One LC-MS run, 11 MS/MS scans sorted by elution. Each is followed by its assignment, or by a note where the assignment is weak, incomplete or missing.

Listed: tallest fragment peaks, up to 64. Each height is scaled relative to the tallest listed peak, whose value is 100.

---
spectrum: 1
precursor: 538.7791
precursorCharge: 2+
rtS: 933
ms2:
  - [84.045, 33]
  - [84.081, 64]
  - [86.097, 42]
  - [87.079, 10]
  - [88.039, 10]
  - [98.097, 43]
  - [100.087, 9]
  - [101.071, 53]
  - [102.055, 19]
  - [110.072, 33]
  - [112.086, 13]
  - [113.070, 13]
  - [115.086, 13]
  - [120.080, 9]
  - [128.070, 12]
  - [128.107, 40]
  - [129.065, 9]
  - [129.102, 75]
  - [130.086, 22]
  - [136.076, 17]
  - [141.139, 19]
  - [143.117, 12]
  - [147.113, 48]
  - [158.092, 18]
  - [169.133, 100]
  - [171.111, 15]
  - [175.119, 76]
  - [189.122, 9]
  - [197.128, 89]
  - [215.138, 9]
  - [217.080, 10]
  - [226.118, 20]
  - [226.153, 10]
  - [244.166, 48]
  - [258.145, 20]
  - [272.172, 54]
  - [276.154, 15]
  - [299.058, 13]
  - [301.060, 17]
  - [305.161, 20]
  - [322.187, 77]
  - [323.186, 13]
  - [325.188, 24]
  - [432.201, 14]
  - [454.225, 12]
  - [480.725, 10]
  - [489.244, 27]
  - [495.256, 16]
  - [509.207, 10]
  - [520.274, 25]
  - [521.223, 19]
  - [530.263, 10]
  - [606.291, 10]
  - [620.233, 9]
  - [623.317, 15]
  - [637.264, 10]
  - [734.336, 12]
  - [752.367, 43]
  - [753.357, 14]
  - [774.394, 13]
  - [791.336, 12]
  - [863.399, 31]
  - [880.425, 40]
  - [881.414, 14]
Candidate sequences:
#1 [+26.0157]-VAQEQGGHPK | more likely than not
Identified fragments:
84.045 → imm. E-H2O
84.081 → imm. K-NH3
98.097 → a1
101.071 → imm. Q
102.055 → imm. E
110.072 → imm. H
129.102 → y1-H2O
130.086 → y1-NH3
147.113 → y1
169.133 → a2
197.128 → b2
226.153 → y2-H2O
244.166 → y2
325.188 → b3
432.201 → y8-NH3++
454.225 → b4
530.263 → parent-NH3++
752.367 → y7
863.399 → y8-NH3
880.425 → y8

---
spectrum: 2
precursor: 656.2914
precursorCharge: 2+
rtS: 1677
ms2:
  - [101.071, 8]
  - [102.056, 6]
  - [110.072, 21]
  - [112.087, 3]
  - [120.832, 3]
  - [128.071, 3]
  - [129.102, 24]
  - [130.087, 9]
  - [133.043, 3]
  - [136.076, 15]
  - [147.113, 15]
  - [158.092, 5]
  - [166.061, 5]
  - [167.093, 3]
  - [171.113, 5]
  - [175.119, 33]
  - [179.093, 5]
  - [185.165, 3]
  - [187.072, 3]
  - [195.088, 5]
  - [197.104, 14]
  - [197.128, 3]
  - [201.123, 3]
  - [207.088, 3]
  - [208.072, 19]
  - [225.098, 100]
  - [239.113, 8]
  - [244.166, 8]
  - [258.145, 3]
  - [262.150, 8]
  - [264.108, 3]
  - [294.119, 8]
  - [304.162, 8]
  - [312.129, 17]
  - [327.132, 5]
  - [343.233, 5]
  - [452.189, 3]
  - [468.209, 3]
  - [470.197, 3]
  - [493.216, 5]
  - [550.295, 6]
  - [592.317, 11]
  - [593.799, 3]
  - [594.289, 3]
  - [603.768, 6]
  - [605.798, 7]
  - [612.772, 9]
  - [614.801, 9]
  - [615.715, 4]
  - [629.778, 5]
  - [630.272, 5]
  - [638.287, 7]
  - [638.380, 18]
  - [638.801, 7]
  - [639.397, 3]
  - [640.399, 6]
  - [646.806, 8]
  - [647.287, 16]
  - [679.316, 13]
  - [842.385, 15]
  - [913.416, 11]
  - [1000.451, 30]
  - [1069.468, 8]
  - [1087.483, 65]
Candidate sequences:
#1 SHSSAYSVC[+57.0215]ASR | almost certain
Monoisotopic mass: 1310.5673 Da
Source protein: Dipeptidase 1 (DPEP1, P16444)
Identified fragments:
110.072 → imm. H
112.087 → imm. R-NH3
133.043 → imm. C(cam)
136.076 → imm. Y
158.092 → y1-NH3
175.119 → y1
197.104 → a2
207.088 → b2-H2O
225.098 → b2
262.150 → y2
294.119 → b3-H2O
312.129 → b3
452.189 → b5-H2O
470.197 → b5
493.216 → y4
603.768 → y11-H2O++
612.772 → y11++
647.287 → parent-H2O++
679.316 → y6
842.385 → y7
913.416 → y8
1000.451 → y9
1069.468 → y10-H2O
1087.483 → y10

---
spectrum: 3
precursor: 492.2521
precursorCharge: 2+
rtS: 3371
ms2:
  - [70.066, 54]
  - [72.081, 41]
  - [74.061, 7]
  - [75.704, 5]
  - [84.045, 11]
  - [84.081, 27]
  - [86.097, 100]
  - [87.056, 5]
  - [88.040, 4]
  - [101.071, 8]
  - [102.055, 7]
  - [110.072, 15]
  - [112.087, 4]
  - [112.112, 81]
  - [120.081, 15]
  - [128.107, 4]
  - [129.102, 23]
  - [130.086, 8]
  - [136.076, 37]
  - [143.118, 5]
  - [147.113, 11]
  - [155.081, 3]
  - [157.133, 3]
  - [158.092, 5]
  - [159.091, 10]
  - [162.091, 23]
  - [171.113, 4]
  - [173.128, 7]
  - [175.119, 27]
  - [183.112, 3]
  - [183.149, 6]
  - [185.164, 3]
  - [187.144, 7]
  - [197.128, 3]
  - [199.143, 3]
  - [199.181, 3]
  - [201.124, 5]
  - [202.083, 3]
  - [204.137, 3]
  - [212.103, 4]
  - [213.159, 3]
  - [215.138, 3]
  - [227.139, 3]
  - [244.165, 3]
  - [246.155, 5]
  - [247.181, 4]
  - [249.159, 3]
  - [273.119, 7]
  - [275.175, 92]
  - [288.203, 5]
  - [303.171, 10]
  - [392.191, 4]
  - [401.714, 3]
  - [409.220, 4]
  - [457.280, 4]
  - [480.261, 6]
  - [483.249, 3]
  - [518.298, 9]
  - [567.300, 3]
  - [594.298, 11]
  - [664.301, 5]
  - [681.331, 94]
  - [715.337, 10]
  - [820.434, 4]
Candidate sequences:
#1 [+26.0157]-YLSNAYAR | about even
Identified fragments:
86.097 → imm. L/I
87.056 → imm. N
112.087 → imm. R-NH3
136.076 → imm. Y
158.092 → y1-NH3
162.091 → a1
173.128 → int(LS-CO)
175.119 → y1
183.112 → int(LS-H2O)
201.124 → int(LS)
202.083 → int(SN)
246.155 → y2
273.119 → int(SNA)
275.175 → a2
303.171 → b2
392.191 → y3-NH3
409.220 → y3
480.261 → y4
483.249 → parent-H2O++
594.298 → y5
664.301 → y6-NH3
681.331 → y6

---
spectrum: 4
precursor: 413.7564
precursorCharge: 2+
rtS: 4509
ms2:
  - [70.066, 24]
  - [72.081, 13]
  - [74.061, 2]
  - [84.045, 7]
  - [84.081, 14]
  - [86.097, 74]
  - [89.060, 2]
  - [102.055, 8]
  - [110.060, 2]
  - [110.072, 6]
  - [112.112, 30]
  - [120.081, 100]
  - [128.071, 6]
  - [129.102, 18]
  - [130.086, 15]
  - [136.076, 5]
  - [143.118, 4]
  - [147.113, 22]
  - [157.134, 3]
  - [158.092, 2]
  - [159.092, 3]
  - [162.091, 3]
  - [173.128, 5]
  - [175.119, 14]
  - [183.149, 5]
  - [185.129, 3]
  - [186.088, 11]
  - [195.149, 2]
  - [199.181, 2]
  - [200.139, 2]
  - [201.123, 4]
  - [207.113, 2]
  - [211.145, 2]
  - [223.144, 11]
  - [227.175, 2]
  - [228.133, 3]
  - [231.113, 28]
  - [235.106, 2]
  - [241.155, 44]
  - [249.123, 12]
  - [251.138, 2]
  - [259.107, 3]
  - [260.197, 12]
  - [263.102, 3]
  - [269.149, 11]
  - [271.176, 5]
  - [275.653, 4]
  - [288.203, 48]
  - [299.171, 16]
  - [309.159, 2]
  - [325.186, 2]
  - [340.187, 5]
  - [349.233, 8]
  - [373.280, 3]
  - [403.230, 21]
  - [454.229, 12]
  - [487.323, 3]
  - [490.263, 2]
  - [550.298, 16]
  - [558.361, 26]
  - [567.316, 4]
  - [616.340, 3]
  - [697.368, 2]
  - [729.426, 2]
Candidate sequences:
#1 [+26.0157]-ELANILK | highly likely
Monoisotopic mass: 825.4960 Da
Identified fragments:
84.045 → imm. E-H2O
84.081 → imm. K-NH3
86.097 → imm. L/I
102.055 → imm. E
128.071 → a1
129.102 → y1-H2O
130.086 → y1-NH3
147.113 → y1
241.155 → a2
251.138 → b2-H2O
260.197 → y2
269.149 → b2
299.171 → int(LAN)
340.187 → b3
373.280 → y3
454.229 → b4
487.323 → y4
558.361 → y5
567.316 → b5

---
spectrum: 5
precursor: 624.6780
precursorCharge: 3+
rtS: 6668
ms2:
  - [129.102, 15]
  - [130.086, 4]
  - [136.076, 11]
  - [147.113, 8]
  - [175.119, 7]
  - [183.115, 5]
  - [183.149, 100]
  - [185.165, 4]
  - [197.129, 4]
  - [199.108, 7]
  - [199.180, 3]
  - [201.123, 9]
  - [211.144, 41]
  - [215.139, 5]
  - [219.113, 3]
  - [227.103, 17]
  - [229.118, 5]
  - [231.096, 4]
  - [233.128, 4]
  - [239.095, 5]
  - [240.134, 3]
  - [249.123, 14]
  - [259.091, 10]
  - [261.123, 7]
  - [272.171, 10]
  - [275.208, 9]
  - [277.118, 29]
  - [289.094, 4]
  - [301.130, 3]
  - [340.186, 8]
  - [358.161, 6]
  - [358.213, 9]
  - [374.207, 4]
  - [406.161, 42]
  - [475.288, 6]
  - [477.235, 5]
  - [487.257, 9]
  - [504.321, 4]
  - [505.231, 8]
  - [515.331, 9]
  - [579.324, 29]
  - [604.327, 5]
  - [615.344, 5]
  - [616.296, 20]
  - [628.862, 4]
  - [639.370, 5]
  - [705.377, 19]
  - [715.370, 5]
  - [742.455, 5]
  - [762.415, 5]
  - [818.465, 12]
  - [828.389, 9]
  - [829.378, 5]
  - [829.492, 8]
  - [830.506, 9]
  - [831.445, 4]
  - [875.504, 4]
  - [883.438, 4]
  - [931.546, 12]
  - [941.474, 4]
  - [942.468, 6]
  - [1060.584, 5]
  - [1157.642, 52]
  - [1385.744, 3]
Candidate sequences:
#1 [+26.0157]-ALFEEVPELLTEAEKK | highly likely
Monoisotopic mass: 1870.9928 Da
Source protein: Bifunctional purine biosynthesis protein ATIC (ATIC, P31939)
Identified fragments:
129.102 → y1-H2O
130.086 → y1-NH3
147.113 → y1
183.149 → a2
197.129 → int(VP)
199.108 → int(PE-CO)
201.123 → int(EV-CO)
211.144 → b2
215.139 → int(LT)
227.103 → int(PE)
229.118 → int(EV)
231.096 → int(TE)
249.123 → int(FE-CO)
259.091 → int(EE)
275.208 → y2
277.118 → int(FE)
340.186 → int(PEL)
358.161 → int(EEV)
358.213 → b3
406.161 → int(FEE)
475.288 → y4
487.257 → b4
505.231 → int(FEEV)
579.324 → y10++
604.327 → y5
616.296 → b5
628.862 → y11++
705.377 → y6
715.370 → b6
818.465 → y7
831.445 → y14++
931.546 → y8
941.474 → b8
1060.584 → y9
1157.642 → y10
1385.744 → y12

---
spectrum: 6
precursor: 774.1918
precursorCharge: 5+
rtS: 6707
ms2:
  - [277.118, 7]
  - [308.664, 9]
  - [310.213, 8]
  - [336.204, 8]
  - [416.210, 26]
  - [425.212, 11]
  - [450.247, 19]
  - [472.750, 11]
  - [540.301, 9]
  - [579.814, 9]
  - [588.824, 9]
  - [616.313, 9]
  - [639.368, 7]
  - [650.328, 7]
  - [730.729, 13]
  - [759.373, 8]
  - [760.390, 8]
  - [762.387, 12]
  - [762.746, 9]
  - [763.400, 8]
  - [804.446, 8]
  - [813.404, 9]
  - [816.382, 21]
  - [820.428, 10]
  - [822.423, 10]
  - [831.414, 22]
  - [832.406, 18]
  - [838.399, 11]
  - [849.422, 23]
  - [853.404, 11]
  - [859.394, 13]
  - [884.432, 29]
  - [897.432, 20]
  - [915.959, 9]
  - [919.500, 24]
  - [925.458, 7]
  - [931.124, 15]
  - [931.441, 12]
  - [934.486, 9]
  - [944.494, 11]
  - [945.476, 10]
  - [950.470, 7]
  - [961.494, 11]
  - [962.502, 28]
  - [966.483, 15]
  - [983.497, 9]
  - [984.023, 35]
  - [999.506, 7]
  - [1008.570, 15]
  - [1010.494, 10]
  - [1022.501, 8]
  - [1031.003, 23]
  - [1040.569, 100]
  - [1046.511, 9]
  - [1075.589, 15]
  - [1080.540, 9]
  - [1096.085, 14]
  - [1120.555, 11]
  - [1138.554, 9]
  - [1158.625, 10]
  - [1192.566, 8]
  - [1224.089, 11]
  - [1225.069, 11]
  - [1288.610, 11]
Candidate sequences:
#1 VHVNPSQSLLTLEGDDVETFNHALQHVAYM[+15.9949]NTLR at M+2 | almost certain
Monoisotopic mass: 3863.8901 Da
Source protein: Calsyntenin-3 (CLSTN3, Q9BQT9)
Identified fragments:
308.664 → b6-H2O++
336.204 → b3
416.210 → b8-H2O++
425.212 → b8++
450.247 → b4
472.750 → b9-H2O++
579.814 → b11-H2O++
588.824 → b11++
616.313 → b6-H2O
650.328 → y5
762.387 → b7
813.404 → y6
816.382 → y21+++
820.428 → y7-CH4SO
831.414 → b8-H2O
832.406 → b8-NH3
849.422 → b8
859.394 → y22+++
884.432 → y7
915.959 → y15++
919.500 → y8-CH4SO
934.486 → y16-CH4SO++
944.494 → b9-H2O
945.476 → b9-NH3
962.502 → b9
966.483 → y16++
983.497 → y8
1022.501 → y17-NH3++
1031.003 → y17++
1075.589 → b10
1080.540 → y18++
1120.555 → y9
1158.625 → b11-H2O
1224.089 → y21++
1288.610 → y22++

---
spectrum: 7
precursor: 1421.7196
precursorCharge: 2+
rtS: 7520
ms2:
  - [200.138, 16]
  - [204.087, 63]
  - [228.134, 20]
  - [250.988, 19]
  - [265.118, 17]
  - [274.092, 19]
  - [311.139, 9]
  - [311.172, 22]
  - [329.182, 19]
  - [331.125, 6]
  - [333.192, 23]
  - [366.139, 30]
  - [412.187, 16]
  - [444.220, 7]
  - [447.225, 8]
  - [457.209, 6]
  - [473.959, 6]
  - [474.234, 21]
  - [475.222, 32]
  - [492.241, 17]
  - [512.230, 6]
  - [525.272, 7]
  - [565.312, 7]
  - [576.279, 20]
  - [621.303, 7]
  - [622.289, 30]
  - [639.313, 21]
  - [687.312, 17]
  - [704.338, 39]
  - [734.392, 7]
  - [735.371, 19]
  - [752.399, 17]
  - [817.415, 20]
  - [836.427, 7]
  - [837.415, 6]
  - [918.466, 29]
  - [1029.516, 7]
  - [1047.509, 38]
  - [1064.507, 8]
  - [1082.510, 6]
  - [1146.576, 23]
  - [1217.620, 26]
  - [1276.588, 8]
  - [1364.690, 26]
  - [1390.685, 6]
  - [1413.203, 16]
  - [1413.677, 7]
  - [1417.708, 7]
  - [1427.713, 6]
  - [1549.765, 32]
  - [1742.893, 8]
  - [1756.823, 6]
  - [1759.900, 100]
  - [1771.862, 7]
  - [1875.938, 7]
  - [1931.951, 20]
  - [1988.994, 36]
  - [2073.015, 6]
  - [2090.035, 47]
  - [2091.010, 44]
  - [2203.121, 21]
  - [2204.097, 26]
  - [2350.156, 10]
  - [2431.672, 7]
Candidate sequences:
#1 QVTYFITGGDPLGQFAVETIQNEWK at M+1 | almost certain
Monoisotopic mass: 2840.4021 Da
Source protein: Protocadherin Fat 1 (FAT1, Q14517)
Identified fragments:
200.138 → a2
228.134 → b2
265.118 → int(TY)
311.139 → int(YF)
311.172 → b3-H2O
329.182 → b3
331.125 → int(TGGD)
333.192 → y2
412.187 → int(TYF)
444.220 → y3-H2O
447.225 → int(FAVE)
474.234 → b4-H2O
475.222 → b4-NH3
492.241 → b4
525.272 → int(TYFI)
576.279 → y4
621.303 → b5-H2O
622.289 → b5-NH3
639.313 → b5
687.312 → y5-NH3
704.338 → y5
734.392 → b6-H2O
735.371 → b6-NH3
752.399 → b6
817.415 → y6
836.427 → b7-NH3
918.466 → y7
1029.516 → y8-H2O
1047.509 → y8
1064.507 → b10-H2O
1082.510 → b10
1146.576 → y9
1217.620 → y10
1364.690 → y11
1549.765 → y13
1742.893 → y15-NH3
1759.900 → y15
1931.951 → y17
1988.994 → y18
2073.015 → y19-NH3
2090.035 → y19
2203.121 → y20
2350.156 → y21

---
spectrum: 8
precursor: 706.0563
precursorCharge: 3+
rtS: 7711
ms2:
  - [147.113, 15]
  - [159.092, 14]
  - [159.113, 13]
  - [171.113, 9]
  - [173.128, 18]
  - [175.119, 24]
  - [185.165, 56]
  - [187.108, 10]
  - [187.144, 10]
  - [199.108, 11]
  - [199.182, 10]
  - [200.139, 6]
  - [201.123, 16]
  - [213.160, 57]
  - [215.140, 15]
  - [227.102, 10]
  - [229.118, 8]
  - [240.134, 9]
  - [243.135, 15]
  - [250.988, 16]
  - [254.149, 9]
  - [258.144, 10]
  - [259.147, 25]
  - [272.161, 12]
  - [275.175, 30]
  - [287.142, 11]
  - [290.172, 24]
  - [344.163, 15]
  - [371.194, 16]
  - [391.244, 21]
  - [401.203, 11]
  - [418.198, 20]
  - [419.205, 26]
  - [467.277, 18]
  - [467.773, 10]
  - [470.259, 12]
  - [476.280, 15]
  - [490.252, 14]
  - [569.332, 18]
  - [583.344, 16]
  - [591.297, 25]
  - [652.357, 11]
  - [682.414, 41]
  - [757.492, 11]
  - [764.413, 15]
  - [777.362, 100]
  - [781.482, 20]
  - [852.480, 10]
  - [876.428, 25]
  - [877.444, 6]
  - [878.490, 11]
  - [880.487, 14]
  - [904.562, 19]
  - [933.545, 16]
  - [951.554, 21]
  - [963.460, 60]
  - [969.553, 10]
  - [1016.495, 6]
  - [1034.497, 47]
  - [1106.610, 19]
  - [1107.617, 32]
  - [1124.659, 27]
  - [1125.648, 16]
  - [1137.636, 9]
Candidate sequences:
#1 LVLEQVVTSIASVADTAEE[+14.0157]K | highly likely
Monoisotopic mass: 2115.1311 Da
Source protein: Importin-5 (IPO5, O00410)
Identified fragments:
147.113 → y1
159.113 → int(SV-CO)
171.113 → int(VA)
173.128 → int(VT-CO)
185.165 → a2
187.108 → int(SV)
201.123 → int(VT)
213.160 → b2
215.140 → int(LE-CO)
240.134 → int(ASV-H2O)
243.135 → int(LE)
258.144 → int(ASV)
272.161 → y2-H2O
290.172 → y2
371.194 → int(LEQ)
401.203 → y3-H2O
470.259 → int(VLEQ)
490.252 → y4
583.344 → b5
591.297 → y5
682.414 → b6
777.362 → y7
781.482 → b7
876.428 → y8
951.554 → b9-H2O
963.460 → y9
969.553 → b9
1016.495 → y10-H2O
1034.497 → y10

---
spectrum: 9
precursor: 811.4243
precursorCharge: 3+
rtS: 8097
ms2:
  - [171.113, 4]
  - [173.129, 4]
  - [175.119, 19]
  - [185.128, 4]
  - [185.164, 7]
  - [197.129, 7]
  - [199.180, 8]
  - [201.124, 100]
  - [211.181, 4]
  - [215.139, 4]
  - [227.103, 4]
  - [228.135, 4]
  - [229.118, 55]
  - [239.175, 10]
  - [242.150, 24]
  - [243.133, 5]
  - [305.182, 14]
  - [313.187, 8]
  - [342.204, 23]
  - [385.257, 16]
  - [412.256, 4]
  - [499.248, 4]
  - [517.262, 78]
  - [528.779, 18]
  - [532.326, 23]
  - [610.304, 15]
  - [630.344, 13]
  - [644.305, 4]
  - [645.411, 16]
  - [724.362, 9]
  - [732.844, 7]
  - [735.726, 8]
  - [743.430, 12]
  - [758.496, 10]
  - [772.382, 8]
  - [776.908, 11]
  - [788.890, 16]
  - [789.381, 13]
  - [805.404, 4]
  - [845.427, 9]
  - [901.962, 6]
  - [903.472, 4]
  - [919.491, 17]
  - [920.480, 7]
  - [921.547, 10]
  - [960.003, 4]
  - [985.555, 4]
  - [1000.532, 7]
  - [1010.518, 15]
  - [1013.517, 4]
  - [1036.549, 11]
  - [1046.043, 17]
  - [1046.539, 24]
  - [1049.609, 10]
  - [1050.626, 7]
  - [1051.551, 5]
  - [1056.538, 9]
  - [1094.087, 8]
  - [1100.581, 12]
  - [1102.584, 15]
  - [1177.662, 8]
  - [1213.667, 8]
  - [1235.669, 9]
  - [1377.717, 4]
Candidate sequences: no confident match

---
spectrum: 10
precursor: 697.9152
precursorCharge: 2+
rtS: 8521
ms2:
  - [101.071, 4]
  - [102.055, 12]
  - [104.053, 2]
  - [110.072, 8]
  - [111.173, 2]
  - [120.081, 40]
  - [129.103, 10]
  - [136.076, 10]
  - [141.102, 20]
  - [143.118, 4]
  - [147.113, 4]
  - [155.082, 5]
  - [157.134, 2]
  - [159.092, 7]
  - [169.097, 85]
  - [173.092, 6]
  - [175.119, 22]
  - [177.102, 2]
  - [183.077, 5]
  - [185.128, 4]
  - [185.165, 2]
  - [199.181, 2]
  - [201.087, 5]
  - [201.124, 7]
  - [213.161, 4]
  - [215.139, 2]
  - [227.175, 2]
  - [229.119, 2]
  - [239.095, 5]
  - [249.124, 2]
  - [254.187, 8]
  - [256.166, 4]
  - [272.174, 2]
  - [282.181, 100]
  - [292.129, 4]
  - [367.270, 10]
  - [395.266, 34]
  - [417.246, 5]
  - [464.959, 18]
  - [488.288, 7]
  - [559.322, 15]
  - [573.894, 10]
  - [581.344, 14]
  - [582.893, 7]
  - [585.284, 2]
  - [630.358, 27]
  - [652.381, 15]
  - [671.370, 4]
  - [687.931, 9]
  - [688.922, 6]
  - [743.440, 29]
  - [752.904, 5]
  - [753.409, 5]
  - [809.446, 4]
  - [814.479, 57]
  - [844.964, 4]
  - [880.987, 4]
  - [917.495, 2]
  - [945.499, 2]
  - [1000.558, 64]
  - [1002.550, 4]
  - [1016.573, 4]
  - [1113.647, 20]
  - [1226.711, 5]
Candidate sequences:
#1 [+26.0157]-AALLWALAAALER | highly likely
Monoisotopic mass: 1393.8082 Da
Source protein: Aldehyde dehydrogenase family 16 member A1 (ALDH16A1, Q8IZ83)
Identified fragments:
102.055 → imm. E
141.102 → a2
157.134 → int(AL-CO)
159.092 → imm. W
169.097 → b2
175.119 → y1
185.128 → int(AL)
199.181 → int(LL-CO)
227.175 → int(LL)
254.187 → a3
256.166 → int(ALA)
282.181 → b3
367.270 → a4
395.266 → b4
417.246 → y3
488.288 → y4
559.322 → y5
581.344 → b5
630.358 → y6
652.381 → b6
743.440 → y7
814.479 → y8
1000.558 → y9
1113.647 → y10

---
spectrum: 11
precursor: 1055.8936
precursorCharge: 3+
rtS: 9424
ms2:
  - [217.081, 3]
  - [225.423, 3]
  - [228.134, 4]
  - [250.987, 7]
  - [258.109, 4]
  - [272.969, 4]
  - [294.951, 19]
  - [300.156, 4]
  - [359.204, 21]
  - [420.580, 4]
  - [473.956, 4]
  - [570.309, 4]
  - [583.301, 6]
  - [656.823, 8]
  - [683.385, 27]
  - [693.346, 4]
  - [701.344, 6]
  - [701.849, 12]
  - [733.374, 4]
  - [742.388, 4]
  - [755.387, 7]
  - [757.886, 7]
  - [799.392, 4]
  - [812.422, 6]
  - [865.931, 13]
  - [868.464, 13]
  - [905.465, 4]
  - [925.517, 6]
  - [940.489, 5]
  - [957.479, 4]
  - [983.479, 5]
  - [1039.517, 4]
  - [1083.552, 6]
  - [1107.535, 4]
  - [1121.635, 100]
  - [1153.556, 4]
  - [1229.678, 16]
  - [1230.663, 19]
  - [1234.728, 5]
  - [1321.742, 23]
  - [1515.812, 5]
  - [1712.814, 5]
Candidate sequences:
#1 NGFHSLVIDVTM[+15.9949]ALDTLSLPVLEPLNPSR at M+1 | highly likely
Monoisotopic mass: 3163.6587 Da
Source protein: E3 ubiquitin-protein ligase UBR4 (UBR4, Q5T4S7)
Identified fragments:
217.081 → int(DT)
228.134 → int(LN)
300.156 → int(ALD)
359.204 → y3
583.301 → b11-H2O++
656.823 → b12-H2O++
683.385 → y6
701.344 → b13++
701.849 → b13++ 13C
755.387 → b7
757.886 → b14++
812.422 → y7
865.931 → b16++
868.464 → b8
925.517 → y8
957.479 → b18-NH3++
983.479 → b9
1121.635 → y10
1234.728 → y11
1321.742 → y12
1712.814 → b16-H2O

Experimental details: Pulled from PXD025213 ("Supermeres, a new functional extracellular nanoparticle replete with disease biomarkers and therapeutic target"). Sample origin: Homo sapiens. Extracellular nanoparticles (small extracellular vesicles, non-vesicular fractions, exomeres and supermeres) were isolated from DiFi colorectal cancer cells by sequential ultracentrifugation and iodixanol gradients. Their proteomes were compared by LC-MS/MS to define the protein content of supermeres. Peptides were produced with trypsin as the protease. The peptide ions were fragmented by HCD; the mass spectrometer was Q Exactive Plus.